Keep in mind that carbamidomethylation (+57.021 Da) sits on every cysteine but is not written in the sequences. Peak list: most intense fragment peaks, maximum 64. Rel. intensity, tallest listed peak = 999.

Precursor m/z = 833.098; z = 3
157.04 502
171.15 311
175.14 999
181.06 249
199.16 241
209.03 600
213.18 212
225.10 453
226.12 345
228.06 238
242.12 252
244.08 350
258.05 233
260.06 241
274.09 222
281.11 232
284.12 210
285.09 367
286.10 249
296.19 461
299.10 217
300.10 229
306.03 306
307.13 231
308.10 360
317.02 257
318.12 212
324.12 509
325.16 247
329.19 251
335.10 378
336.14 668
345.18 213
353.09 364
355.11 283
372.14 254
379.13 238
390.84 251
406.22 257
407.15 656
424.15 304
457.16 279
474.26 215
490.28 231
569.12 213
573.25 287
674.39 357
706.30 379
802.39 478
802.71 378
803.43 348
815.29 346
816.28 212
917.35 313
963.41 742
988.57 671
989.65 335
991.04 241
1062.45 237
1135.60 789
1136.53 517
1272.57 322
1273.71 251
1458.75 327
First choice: QSHAISTASGVGEHFADKTALITR (fairly high, 90%)
Cleavages seen: 11 of 23
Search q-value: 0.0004
Source protein: UDP-N-acetylmuramoyl-tripeptide--D-alanyl-D-alanine ligase (murF, P11880)
Protein positions: 393-416
Protein's organism: Escherichia coli
Observed mass: 2496.272 Da
Residues the ladder does not order: Q1-H3, I5-V11, G12-E13, A20-T23
Assignments: y1 (175.14) | y5 (573.25) | y6 (674.39) | y7 (802.39) | y8 (917.35) | y9 (988.57) | y10 (1135.60) | y11 (1272.57) | y13 (1458.75) | b3 (353.09) | b4 (424.15) | b19(2+) (963.41) | y1-18 (157.04) | y2-18 (258.05) | y3-17 (372.14) | b3-18 (335.10) | b3-17 (336.14) | b4-18 (406.22) | b4-17 (407.15) | y9 iso1 (989.65) | y10 iso1 (1136.53) | y11 iso1 (1273.71)

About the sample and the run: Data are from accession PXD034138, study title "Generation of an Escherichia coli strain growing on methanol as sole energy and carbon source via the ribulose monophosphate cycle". The specimen is from Escherichia coli. Experimental condition: material: cells. Digestion protease: trypsin. For these measurements the instrument was Orbitrap Fusion Lumos. MS2 resolution: low (0.5 m/z tolerance).